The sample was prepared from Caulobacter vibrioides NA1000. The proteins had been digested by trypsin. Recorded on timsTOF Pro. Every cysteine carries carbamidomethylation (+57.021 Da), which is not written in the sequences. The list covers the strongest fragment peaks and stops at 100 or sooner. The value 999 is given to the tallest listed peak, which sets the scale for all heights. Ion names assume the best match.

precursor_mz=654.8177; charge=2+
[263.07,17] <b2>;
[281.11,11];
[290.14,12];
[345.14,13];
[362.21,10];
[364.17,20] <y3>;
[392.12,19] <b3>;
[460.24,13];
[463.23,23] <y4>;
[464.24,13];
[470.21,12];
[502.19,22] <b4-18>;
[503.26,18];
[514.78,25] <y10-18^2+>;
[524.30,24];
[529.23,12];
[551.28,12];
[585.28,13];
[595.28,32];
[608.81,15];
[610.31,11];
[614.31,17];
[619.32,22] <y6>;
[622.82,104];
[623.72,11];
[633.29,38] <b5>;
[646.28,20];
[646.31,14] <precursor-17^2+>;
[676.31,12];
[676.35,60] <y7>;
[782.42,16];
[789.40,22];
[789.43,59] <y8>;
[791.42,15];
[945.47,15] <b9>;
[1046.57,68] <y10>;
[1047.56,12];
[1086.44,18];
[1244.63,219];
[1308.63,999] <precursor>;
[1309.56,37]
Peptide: M(ox)DEKLGGVVGCK, near certain
Formula: C53H93N15O19S2 | Calculated monoisotopic mass: 1307.6214 Da | Matched intensity: 66% | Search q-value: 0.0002 | Protein match: SH3 domain protein (CCNA_03169, A0A0H3CAX6) | Position in protein: 36-47 | Neutral mass: 1307.621 Da